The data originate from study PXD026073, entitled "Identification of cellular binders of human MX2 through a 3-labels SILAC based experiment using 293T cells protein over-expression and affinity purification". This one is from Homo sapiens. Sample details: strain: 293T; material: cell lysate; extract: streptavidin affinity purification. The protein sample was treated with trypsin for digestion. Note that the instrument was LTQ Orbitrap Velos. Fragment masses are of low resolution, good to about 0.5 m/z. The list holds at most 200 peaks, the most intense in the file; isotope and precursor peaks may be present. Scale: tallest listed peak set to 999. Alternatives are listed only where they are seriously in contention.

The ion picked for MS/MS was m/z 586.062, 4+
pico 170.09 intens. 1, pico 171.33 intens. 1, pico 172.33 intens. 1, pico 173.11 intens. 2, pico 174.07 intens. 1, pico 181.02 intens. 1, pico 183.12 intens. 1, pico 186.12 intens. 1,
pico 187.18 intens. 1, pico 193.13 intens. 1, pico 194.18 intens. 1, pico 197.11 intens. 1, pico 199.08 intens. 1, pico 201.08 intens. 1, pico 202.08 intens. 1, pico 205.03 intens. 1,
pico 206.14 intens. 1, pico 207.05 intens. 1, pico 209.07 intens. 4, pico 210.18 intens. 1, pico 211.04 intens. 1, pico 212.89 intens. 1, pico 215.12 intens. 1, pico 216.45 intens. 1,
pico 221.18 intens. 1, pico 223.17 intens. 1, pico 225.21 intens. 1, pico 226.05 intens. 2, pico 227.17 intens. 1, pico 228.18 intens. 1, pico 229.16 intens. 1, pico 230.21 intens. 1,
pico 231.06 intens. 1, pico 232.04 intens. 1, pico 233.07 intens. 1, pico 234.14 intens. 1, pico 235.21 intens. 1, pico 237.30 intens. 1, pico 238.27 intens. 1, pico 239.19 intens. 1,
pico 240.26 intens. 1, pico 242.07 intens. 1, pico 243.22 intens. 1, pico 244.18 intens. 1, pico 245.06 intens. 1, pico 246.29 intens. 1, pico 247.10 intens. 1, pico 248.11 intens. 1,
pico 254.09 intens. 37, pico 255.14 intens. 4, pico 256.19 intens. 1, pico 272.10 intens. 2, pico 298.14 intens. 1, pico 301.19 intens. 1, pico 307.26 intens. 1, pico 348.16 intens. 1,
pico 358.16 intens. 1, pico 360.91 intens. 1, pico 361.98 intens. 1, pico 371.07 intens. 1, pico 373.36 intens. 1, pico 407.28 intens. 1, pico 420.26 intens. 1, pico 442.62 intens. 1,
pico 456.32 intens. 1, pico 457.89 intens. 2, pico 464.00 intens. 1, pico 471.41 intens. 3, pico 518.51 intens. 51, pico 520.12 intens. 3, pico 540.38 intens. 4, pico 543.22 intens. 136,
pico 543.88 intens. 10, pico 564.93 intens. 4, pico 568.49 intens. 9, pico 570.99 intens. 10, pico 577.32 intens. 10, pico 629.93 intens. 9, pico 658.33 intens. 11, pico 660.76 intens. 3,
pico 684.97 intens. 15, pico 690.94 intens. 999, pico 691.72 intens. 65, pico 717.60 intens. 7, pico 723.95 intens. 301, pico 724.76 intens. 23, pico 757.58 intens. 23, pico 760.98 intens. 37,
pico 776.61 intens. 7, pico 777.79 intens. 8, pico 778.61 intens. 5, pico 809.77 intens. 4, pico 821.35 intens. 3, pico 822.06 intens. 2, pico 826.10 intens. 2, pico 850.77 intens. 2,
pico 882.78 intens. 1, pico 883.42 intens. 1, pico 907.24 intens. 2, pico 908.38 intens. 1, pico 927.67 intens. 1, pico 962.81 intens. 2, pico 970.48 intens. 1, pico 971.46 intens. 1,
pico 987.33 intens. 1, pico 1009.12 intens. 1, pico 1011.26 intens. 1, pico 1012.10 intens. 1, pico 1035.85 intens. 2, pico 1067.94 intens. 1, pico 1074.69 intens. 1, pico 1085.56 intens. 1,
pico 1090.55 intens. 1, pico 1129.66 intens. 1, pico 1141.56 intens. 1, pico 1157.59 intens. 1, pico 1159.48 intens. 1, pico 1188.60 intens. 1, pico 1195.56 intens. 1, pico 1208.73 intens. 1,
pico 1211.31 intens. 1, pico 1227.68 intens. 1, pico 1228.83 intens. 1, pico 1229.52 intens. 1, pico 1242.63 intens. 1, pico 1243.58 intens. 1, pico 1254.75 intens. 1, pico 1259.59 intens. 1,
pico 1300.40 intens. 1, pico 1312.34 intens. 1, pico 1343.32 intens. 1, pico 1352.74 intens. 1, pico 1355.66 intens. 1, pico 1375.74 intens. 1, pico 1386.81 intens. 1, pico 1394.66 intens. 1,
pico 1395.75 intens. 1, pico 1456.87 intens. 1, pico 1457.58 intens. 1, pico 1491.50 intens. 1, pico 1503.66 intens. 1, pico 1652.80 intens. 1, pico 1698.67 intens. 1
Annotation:
b3-H2O	254.09
y17^3+	690.94
y18^3+	723.95
y19^3+	757.58
First choice: ATVPC(+57.02)LAEK(+57.02)LTSELITHIC(+57.02)K - 15% / ATVPC(+57.02)LAEKLTSE(+57.02)LITHIC(+57.02)K - 5% / ATVPC(+57.02)LAE(+57.02)KLTSELITHIC(+57.02)K - 5% / ATVPC(+57.02)LAEKLTSELITH(+57.02)IC(+57.02)K - 5%
Observed mass: 2340.219 Da